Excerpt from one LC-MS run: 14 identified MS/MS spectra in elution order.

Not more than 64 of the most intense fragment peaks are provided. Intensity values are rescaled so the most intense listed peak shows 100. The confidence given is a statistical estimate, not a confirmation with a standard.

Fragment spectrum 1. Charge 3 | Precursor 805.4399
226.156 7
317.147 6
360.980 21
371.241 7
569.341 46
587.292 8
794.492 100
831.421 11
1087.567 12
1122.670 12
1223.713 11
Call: KINSTATDGTTTTTNIPKPTPVR [0.90]
Modifications: none
Molecular formula: C102H176N30O37
Protein match: Uncharacterized transmembrane protein DDB_G0282483 (DDB_G0282483, Q54SG3)
Organism: Dictyostelium discoideum
Fragment matches: 226.156 is int PK | 317.147 is int TTN | 371.241 is y3 | 569.341 is y5 | 587.292 is b12-H2O^2 | 794.492 is y7 | 831.421 is b8 | 1122.670 is y10 | 1223.713 is y11

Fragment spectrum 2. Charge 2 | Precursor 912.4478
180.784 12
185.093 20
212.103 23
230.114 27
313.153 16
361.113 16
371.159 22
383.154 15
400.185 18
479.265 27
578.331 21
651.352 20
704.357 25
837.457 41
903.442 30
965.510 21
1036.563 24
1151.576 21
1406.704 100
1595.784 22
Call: QTTSPSADAQSTAVNAFK [0.90]
Modifications: none
Molecular formula: C76H122N22O30
Protein match: F-actin-capping protein subunit alpha (acpB, P13022)
Organism: Dictyostelium discoideum
Fragment matches: 185.093 is int SP | 212.103 is b2-H2O | 230.114 is b2 | 313.153 is b3-H2O | 371.159 is int PSAD | 400.185 is b4-H2O | 479.265 is y4 | 578.331 is y5 | 837.457 is y8 | 903.442 is p-H2O^2 | 965.510 is y9 | 1036.563 is y10 | 1151.576 is y11 | 1406.704 is y14

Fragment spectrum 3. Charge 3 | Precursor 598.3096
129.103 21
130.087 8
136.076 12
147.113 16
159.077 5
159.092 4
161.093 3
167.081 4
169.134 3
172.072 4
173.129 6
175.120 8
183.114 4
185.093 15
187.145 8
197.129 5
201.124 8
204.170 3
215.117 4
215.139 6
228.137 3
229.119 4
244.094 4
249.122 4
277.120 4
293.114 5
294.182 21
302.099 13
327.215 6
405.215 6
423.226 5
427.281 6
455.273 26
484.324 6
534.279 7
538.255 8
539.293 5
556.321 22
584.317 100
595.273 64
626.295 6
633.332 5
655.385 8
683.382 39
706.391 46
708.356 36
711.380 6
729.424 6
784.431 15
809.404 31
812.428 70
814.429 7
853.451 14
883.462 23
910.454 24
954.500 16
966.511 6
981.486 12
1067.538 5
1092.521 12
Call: RIGQEVEATTLGDEFK [0.99]
Modifications: none
Molecular formula: C77H125N21O28
Protein match: Small ribosomal subunit protein eS6 (rps6, Q54UU3)
Organism: Dictyostelium discoideum
Fragment matches: 129.103 is y1-H2O | 130.087 is y1-NH3 | 147.113 is y1 | 187.145 is int TL-CO | 197.129 is int TL-H2O | 201.124 is int EV-CO | 215.139 is int TL | 228.137 is b4^2 | 229.119 is int EV | 249.122 is int EF-CO | 277.120 is int EF | 294.182 is y2 | 302.099 is int GDE | 327.215 is b3 | 405.215 is y3-H2O | 423.226 is y3 | 427.281 is a4 | 455.273 is b4 | 534.279 is b10-H2O^2 | 538.255 is y4 | 556.321 is a5 | 584.317 is b5 | 595.273 is y5 | 655.385 is a6 | 683.382 is b6 | 708.356 is y6 | 784.431 is a7 | 809.404 is y7 | 812.428 is b7 | 883.462 is b8 | 910.454 is y8 | 966.511 is b9-H2O | 981.486 is y9 | 1067.538 is b10-H2O | 1092.521 is y10-H2O

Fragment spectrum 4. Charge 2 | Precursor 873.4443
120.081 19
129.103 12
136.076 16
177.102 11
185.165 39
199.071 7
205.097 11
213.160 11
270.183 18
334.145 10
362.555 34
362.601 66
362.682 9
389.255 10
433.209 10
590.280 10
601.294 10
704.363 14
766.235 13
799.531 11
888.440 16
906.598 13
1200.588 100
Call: VIGFEPSQGQIENAEK [0.90]
Modifications: none
Molecular formula: C76H120N20O27
Protein match: Putative methyltransferase DDB_G0268948 (DDB_G0268948, Q55EX9)
Organism: Dictyostelium discoideum
Fragment matches: 120.081 is imm(F) | 129.103 is y1-H2O | 177.102 is int GF-CO | 185.165 is a2 | 205.097 is int GF | 213.160 is b2 | 270.183 is b3 | 590.280 is y5 | 888.440 is y8 | 1200.588 is y11

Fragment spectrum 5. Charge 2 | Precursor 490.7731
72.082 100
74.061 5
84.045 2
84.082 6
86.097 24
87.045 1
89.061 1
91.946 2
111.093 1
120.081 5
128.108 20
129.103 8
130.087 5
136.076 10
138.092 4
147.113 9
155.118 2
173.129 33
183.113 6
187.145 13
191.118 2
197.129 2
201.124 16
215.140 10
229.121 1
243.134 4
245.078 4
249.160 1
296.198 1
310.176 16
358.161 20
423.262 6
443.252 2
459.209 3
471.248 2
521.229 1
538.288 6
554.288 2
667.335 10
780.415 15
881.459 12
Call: VTLEDLYK [0.99]
Modifications: none
Molecular formula: C45H73N9O15
Protein match: Heat shock protein (ddj1, Q54VQ1)
Organism: Dictyostelium discoideum
Fragment matches: 72.082 is imm(V) | 74.061 is imm(T) | 84.045 is imm(E-H2O) | 84.082 is imm(K-NH3) | 86.097 is imm(L/I) | 129.103 is y1-H2O | 130.087 is y1-NH3 | 136.076 is imm(Y) | 147.113 is y1 | 173.129 is a2 | 183.113 is b2-H2O | 187.145 is int TL-CO | 197.129 is int TL-H2O | 201.124 is b2 | 215.140 is int TL | 229.121 is int DL | 243.134 is int LE | 245.078 is int ED | 296.198 is b3-H2O | 310.176 is y2 | 358.161 is int LED | 423.262 is y3 | 443.252 is b4 | 459.209 is int TLED | 471.248 is int LEDL | 521.229 is int EDLY | 538.288 is y4 | 667.335 is y5 | 780.415 is y6 | 881.459 is y7

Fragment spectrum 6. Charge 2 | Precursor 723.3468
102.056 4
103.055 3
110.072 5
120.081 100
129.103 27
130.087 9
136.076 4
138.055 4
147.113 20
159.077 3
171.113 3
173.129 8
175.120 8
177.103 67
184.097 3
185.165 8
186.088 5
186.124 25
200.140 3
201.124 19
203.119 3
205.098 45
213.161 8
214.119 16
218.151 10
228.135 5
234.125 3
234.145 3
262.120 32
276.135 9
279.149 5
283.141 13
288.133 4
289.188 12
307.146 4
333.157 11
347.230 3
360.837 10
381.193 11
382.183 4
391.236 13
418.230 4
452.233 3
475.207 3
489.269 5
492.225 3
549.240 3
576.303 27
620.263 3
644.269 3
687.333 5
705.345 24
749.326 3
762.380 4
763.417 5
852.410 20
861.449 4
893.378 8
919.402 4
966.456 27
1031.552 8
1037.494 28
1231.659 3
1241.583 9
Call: GFGFANFESAEAAK [0.99]
Modifications: none
Molecular formula: C66H92N16O21
Protein match: Polyadenylate-binding protein 1-A (pabpc1A, Q54BM2)
Organism: Dictyostelium discoideum
Fragment matches: 102.056 is imm(E) | 120.081 is imm(F) | 129.103 is y1-H2O | 130.087 is y1-NH3 | 147.113 is y1 | 159.077 is int SA | 177.103 is a2 | 186.088 is int AN | 200.140 is y2-H2O | 201.124 is y2-NH3 | 205.098 is b2 | 218.151 is y2 | 234.125 is a3 | 262.120 is b3 | 276.135 is int GFA | 289.188 is y3 | 333.157 is int FAN | 418.230 is y4 | 489.269 is y5 | 576.303 is y6 | 687.333 is y7-H2O | 705.345 is y7 | 852.410 is y8 | 966.456 is y9 | 1037.494 is y10 | 1241.583 is y12

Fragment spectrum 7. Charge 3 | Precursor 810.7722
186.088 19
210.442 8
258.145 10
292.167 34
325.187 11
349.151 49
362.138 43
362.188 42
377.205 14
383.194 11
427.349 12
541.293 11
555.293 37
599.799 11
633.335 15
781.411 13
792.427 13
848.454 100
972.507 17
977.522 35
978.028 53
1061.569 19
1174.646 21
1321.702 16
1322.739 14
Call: NAYKPSPTLHFLNVPLNFTEK [0.90]
Modifications: none
Molecular formula: C114H172N28O31
Protein match: RNA-binding region RNP-1 domain-containing protein (DDB_G0278105, Q54YS7)
Organism: Dictyostelium discoideum
Fragment matches: 186.088 is b2 | 258.145 is y2-H2O | 292.167 is int YK | 325.187 is int PLN | 349.151 is b3 | 377.205 is y3 | 383.194 is int PSPT | 555.293 is b10^2 | 633.335 is int PSPTLH | 848.454 is y7 | 972.507 is b9 | 977.522 is y17^2 | 978.028 is y17^2 isotope | 1061.569 is y9 | 1174.646 is y10 | 1321.702 is y11

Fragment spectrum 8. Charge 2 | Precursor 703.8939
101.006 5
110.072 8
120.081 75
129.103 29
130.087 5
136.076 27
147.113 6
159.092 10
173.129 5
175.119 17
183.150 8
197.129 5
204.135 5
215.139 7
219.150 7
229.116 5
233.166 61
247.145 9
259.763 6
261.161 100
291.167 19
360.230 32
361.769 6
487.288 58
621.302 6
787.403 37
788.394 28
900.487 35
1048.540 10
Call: LFVFIGNEPVSGK [0.99]
Modifications: none
Molecular formula: C67H103N15O18
Protein match: Vacuolar protein sorting-associated protein 26 (vps26, Q55CA0)
Organism: Dictyostelium discoideum
Fragment matches: 120.081 is imm(F) | 129.103 is y1-H2O | 130.087 is y1-NH3 | 147.113 is y1 | 197.129 is int PV | 204.135 is y2 | 219.150 is int FV-CO | 233.166 is a2 | 247.145 is int FV | 261.161 is b2 | 291.167 is y3 | 360.230 is b3 | 487.288 is y5 | 787.403 is y8 | 900.487 is y9

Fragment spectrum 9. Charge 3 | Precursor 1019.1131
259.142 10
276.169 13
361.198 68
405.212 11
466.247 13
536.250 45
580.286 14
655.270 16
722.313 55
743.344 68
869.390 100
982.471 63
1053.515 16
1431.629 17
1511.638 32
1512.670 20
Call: TLNHNYPMTDDELNDDNALFADMETR [0.90]
Modifications: none
Molecular formula: C127H191N35O49S2
Protein match: Protein DD3-3 (DD3-3, Q58A42)
Organism: Dictyostelium discoideum
Fragment matches: 259.142 is y2-NH3 | 276.169 is y2 | 405.212 is y3 | 466.247 is b4 | 536.250 is y4 | 580.286 is b5 | 722.313 is y6 | 743.344 is b6 | 869.390 is y7 | 982.471 is y8 | 1053.515 is y9 | 1511.638 is y13

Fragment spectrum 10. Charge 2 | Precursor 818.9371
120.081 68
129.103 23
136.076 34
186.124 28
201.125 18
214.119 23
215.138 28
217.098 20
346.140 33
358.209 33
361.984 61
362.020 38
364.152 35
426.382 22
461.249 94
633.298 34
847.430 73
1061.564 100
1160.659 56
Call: FSEIVTLTLGDGTQR [0.90]
Modifications: none
Molecular formula: C71H117N19O25
Protein match: V-type proton ATPase subunit B (vatB, Q76NU1)
Organism: Dictyostelium discoideum
Fragment matches: 120.081 is imm(F) | 201.125 is int VT | 215.138 is int TL | 217.098 is b2-H2O | 346.140 is b3-H2O | 364.152 is b3 | 461.249 is y4 | 633.298 is y6 | 847.430 is y8 | 1061.564 is y10

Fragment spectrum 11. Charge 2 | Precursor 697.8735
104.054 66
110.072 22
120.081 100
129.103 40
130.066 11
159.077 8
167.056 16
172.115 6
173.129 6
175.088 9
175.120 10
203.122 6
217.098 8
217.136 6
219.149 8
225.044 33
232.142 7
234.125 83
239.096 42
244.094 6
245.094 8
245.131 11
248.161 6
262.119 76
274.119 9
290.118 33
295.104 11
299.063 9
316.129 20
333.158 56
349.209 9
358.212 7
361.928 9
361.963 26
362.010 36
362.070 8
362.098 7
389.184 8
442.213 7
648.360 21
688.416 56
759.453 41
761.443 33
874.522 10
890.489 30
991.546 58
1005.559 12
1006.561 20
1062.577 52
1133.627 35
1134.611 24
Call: NFAATMAPFIVGR [0.99]
Modifications: none
Molecular formula: C64H99N17O16S
Protein match: Acyl-coenzyme A oxidase (DDB_G0276065, Q75JL8)
Organism: Dictyostelium discoideum
Fragment matches: 104.054 is imm(M) | 120.081 is imm(F) | 175.120 is y1 | 217.136 is int PF-CO | 232.142 is y2 | 234.125 is a2 | 245.094 is b2-NH3 | 245.131 is int PF | 262.119 is b2 | 316.129 is b3-NH3 | 333.158 is b3 | 358.212 is int PFI | 688.416 is y6 | 759.453 is y7 | 890.489 is y8 | 991.546 is y9 | 1062.577 is y10 | 1133.627 is y11

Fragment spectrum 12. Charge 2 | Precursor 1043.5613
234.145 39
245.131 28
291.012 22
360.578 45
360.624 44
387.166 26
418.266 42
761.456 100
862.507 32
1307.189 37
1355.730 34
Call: EFQNLVDQHITPFVALSK [0.90]
Modifications: none
Molecular formula: C96H148N24O28
Protein match: Adenylyl cyclase-associated protein (cap, P54654)
Organism: Dictyostelium discoideum
Fragment matches: 234.145 is y2 | 245.131 is int PF | 387.166 is b3-H2O | 418.266 is y4 | 761.456 is y7 | 862.507 is y8 | 1355.730 is y12

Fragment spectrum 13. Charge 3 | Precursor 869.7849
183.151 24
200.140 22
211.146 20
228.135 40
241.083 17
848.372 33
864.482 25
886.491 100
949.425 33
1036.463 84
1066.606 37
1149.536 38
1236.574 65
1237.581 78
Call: ESVKSEILPLFQSLSTDEQDSVR [0.90]
Modifications: none
Molecular formula: C112H183N29O42
Protein match: Protein phosphatase 2A scaffold subunit (pppA, Q54QR9)
Organism: Dictyostelium discoideum
Fragment matches: 183.151 is int LP-CO | 211.146 is int LP | 848.372 is y7 | 886.491 is b8 | 949.425 is y8 | 1036.463 is y9 | 1149.536 is y10 | 1236.574 is y11 | 1237.581 is y11 isotope

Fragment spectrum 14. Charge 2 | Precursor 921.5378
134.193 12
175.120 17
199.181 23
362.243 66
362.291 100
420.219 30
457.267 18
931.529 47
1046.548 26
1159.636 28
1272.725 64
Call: ILETILIDGLILDSSAR [0.90]
Modifications: none
Molecular formula: C82H144N20O27
Protein match: Dual specificity protein kinase shkB (shkB, Q54IP4)
Organism: Dictyostelium discoideum
Fragment matches: 175.120 is y1 | 199.181 is a2 | 420.219 is y4 | 457.267 is b4 | 931.529 is y9 | 1046.548 is y10 | 1159.636 is y11 | 1272.725 is y12

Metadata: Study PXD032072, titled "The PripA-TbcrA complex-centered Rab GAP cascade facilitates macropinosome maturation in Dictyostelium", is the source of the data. The sample was prepared from Dictyostelium discoideum. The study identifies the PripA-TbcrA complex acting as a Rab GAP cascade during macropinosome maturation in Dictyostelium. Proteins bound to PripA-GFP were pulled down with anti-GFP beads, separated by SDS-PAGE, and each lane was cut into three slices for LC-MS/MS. Digest: trypsin. Tandem mass spectra were obtained on Q Exactive by means of HCD fragmentation.